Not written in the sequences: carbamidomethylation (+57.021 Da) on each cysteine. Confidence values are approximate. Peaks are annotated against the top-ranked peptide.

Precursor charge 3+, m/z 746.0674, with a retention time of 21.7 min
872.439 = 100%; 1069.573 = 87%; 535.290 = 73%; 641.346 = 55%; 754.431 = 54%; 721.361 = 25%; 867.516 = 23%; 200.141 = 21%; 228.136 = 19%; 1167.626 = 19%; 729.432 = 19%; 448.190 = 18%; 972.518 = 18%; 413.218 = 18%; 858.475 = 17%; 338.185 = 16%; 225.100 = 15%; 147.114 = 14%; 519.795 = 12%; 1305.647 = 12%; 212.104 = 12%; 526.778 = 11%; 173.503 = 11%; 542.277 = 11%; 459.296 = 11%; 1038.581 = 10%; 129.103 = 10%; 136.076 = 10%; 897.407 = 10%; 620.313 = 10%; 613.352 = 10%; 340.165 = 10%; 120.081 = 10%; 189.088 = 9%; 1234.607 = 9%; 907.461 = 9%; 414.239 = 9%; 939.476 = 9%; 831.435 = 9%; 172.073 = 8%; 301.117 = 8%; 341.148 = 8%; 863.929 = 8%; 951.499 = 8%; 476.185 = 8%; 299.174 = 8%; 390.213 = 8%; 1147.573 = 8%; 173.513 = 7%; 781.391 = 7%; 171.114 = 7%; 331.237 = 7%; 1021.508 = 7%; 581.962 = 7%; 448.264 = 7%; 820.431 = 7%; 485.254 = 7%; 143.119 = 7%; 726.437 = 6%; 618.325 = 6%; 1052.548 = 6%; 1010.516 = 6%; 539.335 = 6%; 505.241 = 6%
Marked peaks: 147.114 = y1, 331.237 = y3, 459.296 = y4, 729.432 = y7, 858.475 = y8, 972.518 = y9, 1069.573 = y10, 535.290 = y10²⁺, 225.100 = b2, 338.185 = b3, 485.254 = b4, 542.277 = b5, 641.346 = b6, 754.431 = b7, 867.516 = b8, 1038.581 = b10, 519.795 = b10²⁺, 1167.626 = b11, 129.103 = y1-H2O, 1052.548 = y10-NH3, 526.778 = y10-NH3²⁺, 613.352 = a6, 726.437 = a7, 172.073 = internal NG, 200.141 = internal LN-CO, 212.104 = internal PN, 228.136 = internal LN, 299.174 = internal VQA, 301.117 = internal NGE, 341.148 = internal EPN, 413.218 = internal NVQA, 120.081 = imm(F)
Candidate: SHLFGVILNGEPNEGNVQALK, 99%
Mods: none
Formula: C99H158N28O31
Monoisotopic mass: 2235.1648 Da
Precursor mass error: +7.0 ppm
Share of listed intensity explained: 62%
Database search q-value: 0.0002
Source protein: Dethiobiotin synthetase (BIO4, P53630)
Neutral mass: 2235.180 Da
Stretches of unproven order: S1-H2, N9-G10, G15-V17, A19-L20

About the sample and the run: This sample is of Saccharomyces cerevisiae origin. Experimental condition: method: nano C18 LC, Orbitrap Fusion DDA, label-free. Cleaved with trypsin. Ions fragmented via HCD.